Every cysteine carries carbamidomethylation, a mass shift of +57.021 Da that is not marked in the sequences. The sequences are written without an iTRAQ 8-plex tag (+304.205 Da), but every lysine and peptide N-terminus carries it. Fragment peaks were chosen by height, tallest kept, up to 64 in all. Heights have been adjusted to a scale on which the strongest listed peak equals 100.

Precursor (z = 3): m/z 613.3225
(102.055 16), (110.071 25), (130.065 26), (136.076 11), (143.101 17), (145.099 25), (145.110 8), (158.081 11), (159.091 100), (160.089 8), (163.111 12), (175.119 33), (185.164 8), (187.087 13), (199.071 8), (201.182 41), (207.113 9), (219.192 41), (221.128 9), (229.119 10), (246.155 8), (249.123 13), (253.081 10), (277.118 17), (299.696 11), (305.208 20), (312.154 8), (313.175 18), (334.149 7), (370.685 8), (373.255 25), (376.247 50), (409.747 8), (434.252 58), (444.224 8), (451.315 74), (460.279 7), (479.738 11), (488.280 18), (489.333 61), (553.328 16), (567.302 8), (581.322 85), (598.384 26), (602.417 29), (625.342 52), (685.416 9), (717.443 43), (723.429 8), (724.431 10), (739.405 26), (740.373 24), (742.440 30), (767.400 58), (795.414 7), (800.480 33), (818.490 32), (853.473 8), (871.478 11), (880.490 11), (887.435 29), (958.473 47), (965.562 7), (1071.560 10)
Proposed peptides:
1) EFWIAFDHDVVR [99%]
Modified residues: only the fixed ones
Chemical formula: C80[13C]7H124N21[15N]O22
Monoisotopic mass: 1836.9466 Da
Precursor mass error: -0.5 ppm
Cleavages seen: 10 of 11
Peak annotations:
(102.055 16) = imm(E), (110.071 25) = imm(H), (130.065 26) = ?, (136.076 11) = ?, (143.101 17) = ?, (145.099 25) = ?, (145.110 8) = ?, (158.081 11) = ?, (159.091 100) = imm(W), (160.089 8) = ?, (163.111 12) = ?, (175.119 33) = y1+, (185.164 8) = ?, (187.087 13) = ?, (199.071 8) = ?, (201.182 41) = ?, (207.113 9) = ?, (219.192 41) = ?, (221.128 9) = ?, (229.119 10) = ?, (246.155 8) = ?, (249.123 13) = ?, (253.081 10) = ?, (277.118 17) = ?, (299.696 11) = ?, (305.208 20) = ?, (312.154 8) = ?, (313.175 18) = y5++, (334.149 7) = ?, (370.685 8) = y6++, (373.255 25) = y3+, (376.247 50) = ?, (409.747 8) = ?, (434.252 58) = b1+, (444.224 8) = y7++, (451.315 74) = ?, (460.279 7) = ?, (479.738 11) = y8++, (488.280 18) = y4+, (489.333 61) = ?, (553.328 16) = a2+, (567.302 8) = ?, (581.322 85) = b2+, (598.384 26) = ?, (602.417 29) = ?, (625.342 52) = y5+, (685.416 9) = ?, (717.443 43) = ?, (723.429 8) = ?, (724.431 10) = ?, (739.405 26) = a3+, (740.373 24) = y6+, (742.440 30) = ?, (767.400 58) = b3+, (795.414 7) = ?, (800.480 33) = ?, (818.490 32) = ?, (853.473 8) = ?, (871.478 11) = ?, (880.490 11) = b4+, (887.435 29) = y7+, (958.473 47) = y8+, (965.562 7) = ?, (1071.560 10) = y9+
Apparently also in the isolation window: AILDTFEGSFK [z=3] - y1+ 451.32, b2+ 489.33, y2+ 598.38, b3+ 602.42, y3+ 685.42, b4+ 717.44, y4+ 742.44, b5+ 818.49, y5+ 871.48, b6+ 965.56

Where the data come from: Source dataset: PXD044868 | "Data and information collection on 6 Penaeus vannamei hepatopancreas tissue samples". Taxonomy: Penaeus vannamei. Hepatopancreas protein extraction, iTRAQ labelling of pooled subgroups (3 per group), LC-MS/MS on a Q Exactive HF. Sample conditions: material: hepatopancreas; treatment: white spot syndrome virus infection; time: 12 h post infection. Digestion protease: trypsin. Instrument | Q Exactive HF.